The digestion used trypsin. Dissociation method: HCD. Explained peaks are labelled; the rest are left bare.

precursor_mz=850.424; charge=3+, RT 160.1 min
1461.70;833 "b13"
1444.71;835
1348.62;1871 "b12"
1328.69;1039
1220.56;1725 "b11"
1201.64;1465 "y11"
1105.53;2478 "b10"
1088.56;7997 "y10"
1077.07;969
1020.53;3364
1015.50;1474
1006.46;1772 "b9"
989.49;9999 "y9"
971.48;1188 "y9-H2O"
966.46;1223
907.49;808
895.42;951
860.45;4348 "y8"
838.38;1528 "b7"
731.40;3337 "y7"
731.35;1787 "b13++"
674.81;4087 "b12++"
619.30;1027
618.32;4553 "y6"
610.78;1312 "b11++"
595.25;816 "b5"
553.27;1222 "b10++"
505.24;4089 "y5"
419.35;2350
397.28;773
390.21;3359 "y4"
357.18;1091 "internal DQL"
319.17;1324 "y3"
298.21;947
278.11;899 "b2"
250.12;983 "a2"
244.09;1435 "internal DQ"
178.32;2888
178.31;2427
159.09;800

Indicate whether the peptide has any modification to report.
Yes. Reportable: oxidation on M3.

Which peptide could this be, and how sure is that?
NYM[+15.9949]GLKDPAVDQLVEELIDAGSR, 99%

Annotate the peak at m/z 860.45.
The ion y8 accounts for m/z 860.45: the last 8 residues (ELIDAGSR), charge 1+.

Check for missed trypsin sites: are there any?
1 in total, after K6.

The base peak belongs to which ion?
The ion y9 gives the peak at m/z 989.49; it corresponds to the last 9 residues (EELIDAGSR), charge 1+.